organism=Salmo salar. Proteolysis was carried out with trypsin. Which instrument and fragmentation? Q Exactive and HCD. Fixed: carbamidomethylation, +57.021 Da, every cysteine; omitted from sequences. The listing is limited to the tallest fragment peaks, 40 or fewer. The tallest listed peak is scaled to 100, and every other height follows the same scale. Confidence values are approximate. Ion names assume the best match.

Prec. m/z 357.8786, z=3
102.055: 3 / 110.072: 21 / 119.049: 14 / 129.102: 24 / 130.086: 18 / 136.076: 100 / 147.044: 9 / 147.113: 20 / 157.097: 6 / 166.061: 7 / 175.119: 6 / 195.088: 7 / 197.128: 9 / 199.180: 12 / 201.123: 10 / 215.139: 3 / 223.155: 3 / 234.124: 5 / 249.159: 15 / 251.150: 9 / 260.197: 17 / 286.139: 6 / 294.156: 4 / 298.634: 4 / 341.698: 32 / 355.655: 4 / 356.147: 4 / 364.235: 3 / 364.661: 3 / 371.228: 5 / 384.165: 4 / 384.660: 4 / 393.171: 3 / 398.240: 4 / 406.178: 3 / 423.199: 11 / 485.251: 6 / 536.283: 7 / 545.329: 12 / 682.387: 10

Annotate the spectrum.
147.113: y1
260.197: y2
545.329: y5
682.387: y6
341.698: y6^2
398.240: y7^2
129.102: y1-H2O
130.086: y1-NH3
371.228: y3-H2O
249.159: a2
157.097: internal GV
195.088: internal HG
223.155: internal IH-CO
251.150: internal IH
286.139: internal GVE
294.156: internal HGV
364.235: internal IIH
423.199: internal HGVE
102.055: immonium E
110.072: immonium H
136.076: immonium Y

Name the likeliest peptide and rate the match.
YIIHGVELK (confident)

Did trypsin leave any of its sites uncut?
Zero missed sites.